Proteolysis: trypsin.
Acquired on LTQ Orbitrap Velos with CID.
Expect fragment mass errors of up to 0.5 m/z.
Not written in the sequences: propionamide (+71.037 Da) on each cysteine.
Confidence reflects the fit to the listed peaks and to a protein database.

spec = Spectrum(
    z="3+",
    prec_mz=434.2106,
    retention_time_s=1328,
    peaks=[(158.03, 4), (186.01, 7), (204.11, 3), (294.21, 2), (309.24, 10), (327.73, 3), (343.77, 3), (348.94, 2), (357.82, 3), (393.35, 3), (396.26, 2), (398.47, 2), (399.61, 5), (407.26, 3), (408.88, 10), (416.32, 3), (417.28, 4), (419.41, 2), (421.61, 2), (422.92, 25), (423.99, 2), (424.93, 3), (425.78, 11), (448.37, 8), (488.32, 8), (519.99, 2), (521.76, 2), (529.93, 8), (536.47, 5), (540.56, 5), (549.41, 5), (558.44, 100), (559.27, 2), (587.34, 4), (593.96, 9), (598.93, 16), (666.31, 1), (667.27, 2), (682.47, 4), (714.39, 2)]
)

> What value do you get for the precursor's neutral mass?
1299.610 Da, i.e. (m/z − 1.00728) × 3.

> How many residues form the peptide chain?
Number of residues: 12.

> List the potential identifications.
NAGYYDGKIDGK - 0.99

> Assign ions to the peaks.
a2 at 158.03 | b2 at 186.01 | y2 at 204.11 | y6^2+ at 309.24 | y8^2+ at 448.37 | y9^2+ at 529.93 | y10^2+ at 558.44 | y11^2+ at 593.96 | y7-H2O at 714.39

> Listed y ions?
y2, y6, y8, y9, y10 and y11.